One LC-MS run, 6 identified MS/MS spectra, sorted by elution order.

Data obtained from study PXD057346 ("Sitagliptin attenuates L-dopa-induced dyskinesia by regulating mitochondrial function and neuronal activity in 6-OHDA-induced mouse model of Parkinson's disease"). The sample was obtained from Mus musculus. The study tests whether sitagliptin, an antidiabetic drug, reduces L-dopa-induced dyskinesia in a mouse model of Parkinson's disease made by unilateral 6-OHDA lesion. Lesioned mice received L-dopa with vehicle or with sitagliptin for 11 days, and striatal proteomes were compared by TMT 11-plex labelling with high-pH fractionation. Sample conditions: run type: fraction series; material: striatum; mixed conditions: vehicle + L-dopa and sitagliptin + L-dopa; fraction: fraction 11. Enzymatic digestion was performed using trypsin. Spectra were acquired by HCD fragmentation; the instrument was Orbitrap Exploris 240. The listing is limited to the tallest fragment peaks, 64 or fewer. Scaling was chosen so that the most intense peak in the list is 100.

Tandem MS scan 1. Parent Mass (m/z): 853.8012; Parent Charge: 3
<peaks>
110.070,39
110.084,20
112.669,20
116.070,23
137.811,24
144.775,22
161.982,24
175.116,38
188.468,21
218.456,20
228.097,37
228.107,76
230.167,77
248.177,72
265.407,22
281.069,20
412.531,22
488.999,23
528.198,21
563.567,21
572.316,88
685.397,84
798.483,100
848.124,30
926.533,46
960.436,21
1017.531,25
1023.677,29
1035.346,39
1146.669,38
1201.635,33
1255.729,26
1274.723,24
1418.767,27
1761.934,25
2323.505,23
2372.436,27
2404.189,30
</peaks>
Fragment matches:
175.116: y(1) +R
1146.669: y(9)
1274.723: y(10) +Q
1418.767: y(12) +GS
1761.934: y(15) +QSQ
572.316: b(4)
685.397: b(5) +L
798.483: b(6) +L
926.533: b(7) +Q
848.124: parent-NH3³⁺
230.167: tag ion
Putative IDs:
  [TMT6plex]-AAAELLQSQGSQAGGSQTLK[TMT6plex]R (prob. 90%)
Elemental formula: C102[13C]8H189N31[15N]2O36
Cleavages seen: 8 of 20
Protein match: Septin-6 (Septin6, Q9R1T4)
Residues: 401-421

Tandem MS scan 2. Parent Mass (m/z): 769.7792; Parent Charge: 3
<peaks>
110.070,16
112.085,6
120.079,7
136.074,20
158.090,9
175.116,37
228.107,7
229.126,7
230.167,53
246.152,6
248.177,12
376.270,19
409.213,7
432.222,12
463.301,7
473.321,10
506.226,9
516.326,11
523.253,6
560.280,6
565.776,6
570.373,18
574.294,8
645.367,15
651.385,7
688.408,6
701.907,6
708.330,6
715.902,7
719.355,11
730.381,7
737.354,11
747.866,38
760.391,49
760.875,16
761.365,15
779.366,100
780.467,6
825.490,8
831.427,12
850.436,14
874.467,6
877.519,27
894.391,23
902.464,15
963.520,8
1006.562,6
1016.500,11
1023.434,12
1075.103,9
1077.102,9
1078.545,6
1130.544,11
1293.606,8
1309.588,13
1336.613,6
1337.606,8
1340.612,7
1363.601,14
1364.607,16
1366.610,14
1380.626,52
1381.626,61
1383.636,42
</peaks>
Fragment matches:
376.270: y(1) +K[TMT6plex]
463.301: y(2) +S
780.467: y(5) +GFI
877.519: y(6) +P
1006.562: y(7) +E
432.222: b(2) +[TMT6plex]-SD
560.280: b(3) +Q
730.381: b(5) +LG
651.385: b(8)²⁺ +ITK[TMT6plex]
715.902: b(9)²⁺ +E
120.079: immonium F
230.167: tag ion
Putative IDs:
  [TMT6plex]-SDQLGITK[TMT6plex]EPGFISK[TMT6plex] (prob. 90%)
Elemental formula: C96[13C]12H178N21[15N]3O30
Cleavages seen: 8 of 14
Protein match: Nuclear protein MDM1 (Mdm1, Q9D067)
Residues: 41-55

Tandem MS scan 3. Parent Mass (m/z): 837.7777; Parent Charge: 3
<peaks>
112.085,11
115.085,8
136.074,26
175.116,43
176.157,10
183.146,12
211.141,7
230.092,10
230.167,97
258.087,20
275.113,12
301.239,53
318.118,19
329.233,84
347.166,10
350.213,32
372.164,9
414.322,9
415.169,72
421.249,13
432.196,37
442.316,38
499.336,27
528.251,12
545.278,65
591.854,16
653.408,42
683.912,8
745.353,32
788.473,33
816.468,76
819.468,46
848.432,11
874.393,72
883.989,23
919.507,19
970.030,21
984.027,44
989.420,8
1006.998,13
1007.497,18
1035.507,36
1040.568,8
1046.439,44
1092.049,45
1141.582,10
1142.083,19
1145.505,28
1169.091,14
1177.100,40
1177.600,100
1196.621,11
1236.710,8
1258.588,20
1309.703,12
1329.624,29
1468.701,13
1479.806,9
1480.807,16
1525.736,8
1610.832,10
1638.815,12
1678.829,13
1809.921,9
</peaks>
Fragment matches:
175.116: y(1) +R
432.196: y(3) +PC[Carbamidomethyl]
545.278: y(4) +L
745.353: y(6) +AE
874.393: y(7) +E
989.420: y(8) +D
1046.439: y(9) +G
1145.505: y(10) +V
1258.588: y(11) +L
1329.624: y(12) +A
848.432: y(15)²⁺ +PIR
1006.998: y(18)²⁺ +PGY
1035.507: y(19)²⁺ +G
1092.049: y(20)²⁺ +I
329.233: b(1) +[TMT6plex]-V
442.316: b(2) +I
499.336: b(3) +G
653.408: b(5) +PG
816.468: b(6) +Y
591.854: b(9)²⁺ +PIR
683.912: b(11)²⁺ +AL
819.468: b(14)²⁺ +VGD
883.989: b(15)²⁺ +E
919.507: b(16)²⁺ +A
984.027: b(17)²⁺ +E
1040.568: b(18)²⁺ +L
318.118: y(2)-NH3
415.169: y(3)-NH3
528.251: y(4)-NH3
1468.701: y(13)-NH3
1678.829: y(15)-NH3
1236.710: b(10)-NH3
301.239: a(1)
414.322: a(2)
788.473: a(6)
183.146: internal PI-CO
211.141: internal PI
230.092: internal PC[Carbamidomethyl]-CO
258.087: internal PC[Carbamidomethyl]
112.085: immonium R-NH3
136.074: immonium Y
230.167: tag ion
1007.497: y(18)²⁺ iso1
Putative IDs:
  [TMT6plex]-VIGPGYPIRALVGDEAELPC[Carbamidomethyl]R (prob. 99%)
Elemental formula: C109[13C]4H184N29[15N]O32S
Cleavages seen: 16 of 20
Protein match: Myelin-oligodendrocyte glycoprotein (Mog, Q61885)
Residues: 33-53

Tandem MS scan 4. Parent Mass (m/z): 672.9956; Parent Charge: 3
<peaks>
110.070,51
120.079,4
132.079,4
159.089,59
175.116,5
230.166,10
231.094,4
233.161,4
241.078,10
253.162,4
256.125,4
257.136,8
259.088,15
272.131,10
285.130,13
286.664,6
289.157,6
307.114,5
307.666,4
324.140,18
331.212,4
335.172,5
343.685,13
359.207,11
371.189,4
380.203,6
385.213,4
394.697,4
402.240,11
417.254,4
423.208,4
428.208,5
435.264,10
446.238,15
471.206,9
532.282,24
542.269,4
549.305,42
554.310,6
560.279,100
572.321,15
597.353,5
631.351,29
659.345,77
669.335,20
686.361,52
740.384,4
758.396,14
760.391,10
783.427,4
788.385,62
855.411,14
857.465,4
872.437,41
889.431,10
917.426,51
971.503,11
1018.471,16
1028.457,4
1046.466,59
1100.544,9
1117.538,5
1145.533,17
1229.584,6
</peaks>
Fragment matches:
289.157: y(2) +RN
402.240: y(3) +L
549.305: y(4) +F
686.361: y(5) +H
343.685: y(5)²⁺
872.437: y(6) +W
971.503: y(7) +V
1100.544: y(8) +E
1229.584: y(9) +E
359.207: b(1) +[TMT6plex]-E
446.238: b(2) +S
560.279: b(3) +N
659.345: b(4) +V
788.385: b(5) +E
917.426: b(6) +E
1046.466: b(7) +E
1145.533: b(8) +V
272.131: y(2)-NH3
385.213: y(3)-NH3
532.282: y(4)-NH3
669.335: y(5)-NH3
335.172: y(5)-NH3²⁺
855.411: y(6)-NH3
428.208: y(6)-NH3²⁺
542.269: b(3)-H2O
1028.457: b(7)-H2O
331.212: a(1)
631.351: a(4)
760.391: a(5)
889.431: a(6)
1018.471: a(7)
1117.538: a(8)
231.094: internal EE-CO
241.078: internal EE-H2O
257.136: internal HF-CO
259.088: internal EE
285.130: internal HF
324.140: internal WH
417.254: internal FLR
423.208: internal VWH
471.206: internal WHF
554.310: internal HFLR
110.070: immonium H
120.079: immonium F
159.089: immonium W
230.166: tag ion
Putative IDs:
  [TMT6plex]-ESNVEEEVWHFLRN (prob. 99%)
Elemental formula: C87[13C]4H134N23[15N]O28
Cleavages seen: 12 of 13
Protein match: Inorganic pyrophosphatase 2, mitochondrial (Ppa2, Q91VM9)
Residues: 317-330

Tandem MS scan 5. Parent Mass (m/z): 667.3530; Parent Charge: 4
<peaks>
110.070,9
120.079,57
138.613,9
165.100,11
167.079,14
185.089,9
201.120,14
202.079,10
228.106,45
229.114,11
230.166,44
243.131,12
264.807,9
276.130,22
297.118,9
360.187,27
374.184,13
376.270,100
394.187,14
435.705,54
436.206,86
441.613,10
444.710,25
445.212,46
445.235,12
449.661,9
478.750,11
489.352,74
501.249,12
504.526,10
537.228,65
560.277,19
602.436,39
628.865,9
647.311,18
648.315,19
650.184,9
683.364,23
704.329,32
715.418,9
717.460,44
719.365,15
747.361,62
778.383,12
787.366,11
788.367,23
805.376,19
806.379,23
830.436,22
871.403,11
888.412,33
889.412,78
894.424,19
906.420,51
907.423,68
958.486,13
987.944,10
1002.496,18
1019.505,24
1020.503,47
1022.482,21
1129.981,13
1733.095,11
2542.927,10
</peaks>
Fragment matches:
376.270: y(1) +K[TMT6plex]
489.352: y(2) +L
602.436: y(3) +L
717.460: y(4) +D
537.228: b(2) +[TMT6plex]-M[Oxidation]C[Carbamidomethyl]
747.361: b(4) +PI
894.424: b(5) +F
1022.482: b(6) +Q
683.364: b(4)-CH4SO
830.436: b(5)-CH4SO
958.486: b(6)-CH4SO
719.365: a(4)
120.079: immonium F
230.166: tag ion
Putative IDs:
  [TMT6plex]-M[Oxidation]C[Carbamidomethyl]PIFQISNVTGENLDLLK[TMT6plex] (prob. 90%)
Elemental formula: C112[13C]8H198N26[15N]2O35S2
Cleavages seen: 8 of 18
Protein match: GTP-binding protein 1 (Gtpbp1, O08582)
Residues: 359-377

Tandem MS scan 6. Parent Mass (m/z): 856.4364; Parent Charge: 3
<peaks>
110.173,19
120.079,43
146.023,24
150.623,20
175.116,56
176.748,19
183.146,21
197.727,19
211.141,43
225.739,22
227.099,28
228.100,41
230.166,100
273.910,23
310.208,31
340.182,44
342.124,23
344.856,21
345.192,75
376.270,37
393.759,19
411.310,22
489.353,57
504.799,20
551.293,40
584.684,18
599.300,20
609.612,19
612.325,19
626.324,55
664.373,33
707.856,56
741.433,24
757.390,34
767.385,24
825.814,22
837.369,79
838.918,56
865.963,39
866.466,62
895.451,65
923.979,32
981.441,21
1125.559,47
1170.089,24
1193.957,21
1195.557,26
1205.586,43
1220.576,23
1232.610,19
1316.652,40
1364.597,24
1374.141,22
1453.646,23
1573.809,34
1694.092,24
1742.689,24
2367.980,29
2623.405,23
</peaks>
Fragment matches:
175.116: y(1) +R
1316.652: y(10)
865.963: y(12)²⁺ +GK[TMT6plex]
345.192: b(1) +[TMT6plex]-D
837.369: b(5)
626.324: b(7)²⁺ +GK[TMT6plex]
707.856: b(8)²⁺ +Y
757.390: b(9)²⁺ +V
838.918: b(10)²⁺ +Y
895.451: b(11)²⁺ +L
230.166: tag ion
866.466: y(12)²⁺ iso1
Putative IDs:
  [TMT6plex]-DVYDDGK[TMT6plex]YVYLVMELMR (prob. 90%)
Elemental formula: C111[13C]8H185N23[15N]2O33S2
Cleavages seen: 8 of 16